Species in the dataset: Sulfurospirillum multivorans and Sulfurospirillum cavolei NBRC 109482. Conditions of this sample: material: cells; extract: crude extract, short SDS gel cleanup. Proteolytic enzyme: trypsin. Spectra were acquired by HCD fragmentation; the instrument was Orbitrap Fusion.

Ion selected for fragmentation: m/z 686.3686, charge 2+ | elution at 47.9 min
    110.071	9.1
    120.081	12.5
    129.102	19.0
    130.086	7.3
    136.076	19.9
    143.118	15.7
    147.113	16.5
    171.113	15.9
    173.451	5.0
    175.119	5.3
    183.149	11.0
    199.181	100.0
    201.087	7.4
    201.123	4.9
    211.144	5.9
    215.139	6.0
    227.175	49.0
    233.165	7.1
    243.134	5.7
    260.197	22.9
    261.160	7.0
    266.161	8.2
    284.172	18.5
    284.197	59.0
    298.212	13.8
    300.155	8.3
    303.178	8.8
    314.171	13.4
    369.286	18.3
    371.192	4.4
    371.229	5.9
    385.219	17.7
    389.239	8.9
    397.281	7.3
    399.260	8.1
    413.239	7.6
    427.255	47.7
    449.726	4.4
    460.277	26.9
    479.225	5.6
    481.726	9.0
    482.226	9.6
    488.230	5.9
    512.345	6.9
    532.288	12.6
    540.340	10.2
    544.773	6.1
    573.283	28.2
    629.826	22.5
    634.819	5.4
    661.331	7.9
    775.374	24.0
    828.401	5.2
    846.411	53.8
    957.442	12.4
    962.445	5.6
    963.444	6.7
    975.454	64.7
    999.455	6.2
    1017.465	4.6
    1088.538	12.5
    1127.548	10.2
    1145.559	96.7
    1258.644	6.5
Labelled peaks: y1 147.113; y2 284.172; y3 385.219; y4 532.288; y5 661.331; y6 775.374; y7 846.411; y8 975.454; y8++ 488.230; y9 1088.538; y9++ 544.773; y10 1145.559; y10++ 573.283; y11 1258.644; y11++ 629.826; b2 227.175; b3 284.197; b4 397.281; y1-H2O 129.102; y1-NH3 130.086; y2-H2O 266.161; y7-H2O 828.401; y8-H2O 957.442; y8-H2O++ 479.225; y10-H2O 1127.548; a2 199.181; a4 369.286; int LG-CO 143.118; int LG 171.113; int EA 201.087; int LE-CO 215.139; int LE 243.134; int GLE 300.155; int LEA 314.171; int GLEA 371.192; int LGLE 413.239; Imm-H 110.071; Imm-F 120.081
Suggested sequence: LLGLEANEFTHK (near certain, 99%)
Modifications: none | Backbone bonds with an ion: 11 of 11 | From protein: GTPase Obg (obg, A0AA86AJM4) | Location: 300-311